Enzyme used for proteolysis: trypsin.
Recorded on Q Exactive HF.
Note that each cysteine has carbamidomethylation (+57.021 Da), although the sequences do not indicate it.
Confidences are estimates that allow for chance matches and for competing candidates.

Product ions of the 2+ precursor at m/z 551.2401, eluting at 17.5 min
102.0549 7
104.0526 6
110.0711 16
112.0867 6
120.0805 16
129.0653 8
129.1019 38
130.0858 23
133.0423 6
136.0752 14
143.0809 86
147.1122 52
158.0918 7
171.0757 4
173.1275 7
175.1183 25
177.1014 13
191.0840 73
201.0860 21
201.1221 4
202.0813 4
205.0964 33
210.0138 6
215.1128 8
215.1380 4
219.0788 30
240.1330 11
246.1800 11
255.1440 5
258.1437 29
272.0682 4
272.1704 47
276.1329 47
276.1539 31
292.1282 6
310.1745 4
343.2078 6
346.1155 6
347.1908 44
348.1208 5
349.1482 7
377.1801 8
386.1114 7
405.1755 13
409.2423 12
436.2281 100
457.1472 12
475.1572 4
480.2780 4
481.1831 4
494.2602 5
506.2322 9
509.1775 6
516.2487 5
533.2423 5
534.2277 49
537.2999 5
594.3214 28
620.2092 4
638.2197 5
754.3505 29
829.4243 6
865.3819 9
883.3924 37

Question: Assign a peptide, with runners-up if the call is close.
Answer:
#1 SMECGGAYVK - 99%

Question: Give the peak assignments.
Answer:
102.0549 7 imm(E)
104.0526 6 imm(M)
110.0711 16 unassigned
112.0867 6 unassigned
120.0805 16 unassigned
129.0653 8 unassigned
129.1019 38 y1-H2O
130.0858 23 y1-NH3
133.0423 6 imm(C(cam))
136.0752 14 imm(Y)
143.0809 86 unassigned
147.1122 52 y1
158.0918 7 unassigned
171.0757 4 unassigned
173.1275 7 unassigned
175.1183 25 unassigned
177.1014 13 unassigned
191.0840 73 a2
201.0860 21 unassigned
201.1221 4 unassigned
202.0813 4 unassigned
205.0964 33 unassigned
210.0138 6 unassigned
215.1128 8 unassigned
215.1380 4 unassigned
219.0788 30 b2
240.1330 11 unassigned
246.1800 11 y2
255.1440 5 unassigned
258.1437 29 unassigned
272.0682 4 unassigned
272.1704 47 unassigned
276.1329 47 unassigned
276.1539 31 unassigned
292.1282 6 int(GAY)
310.1745 4 unassigned
343.2078 6 unassigned
346.1155 6 int(CGGA)
347.1908 44 unassigned
348.1208 5 b3
349.1482 7 int(GGAY)
377.1801 8 unassigned
386.1114 7 unassigned
405.1755 13 unassigned
409.2423 12 y3
436.2281 100 unassigned
457.1472 12 unassigned
475.1572 4 unassigned
480.2780 4 y4
481.1831 4 unassigned
494.2602 5 unassigned
506.2322 9 unassigned
509.1775 6 unassigned
516.2487 5 unassigned
533.2423 5 unassigned
534.2277 49 unassigned
537.2999 5 y5
594.3214 28 y6
620.2092 4 unassigned
638.2197 5 unassigned
754.3505 29 y7
829.4243 6 unassigned
865.3819 9 y8-H2O
883.3924 37 y8

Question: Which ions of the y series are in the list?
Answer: y1, y2, y3, y4, y5, y6, y7 and y8.

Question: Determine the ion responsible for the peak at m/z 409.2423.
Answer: The identity of the m/z 409.2423 peak is y3: the last 3 residues (YVK), charge 1+.

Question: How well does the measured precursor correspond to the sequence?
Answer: m/z (calc) = 551.2388; error = +2.3 ppm.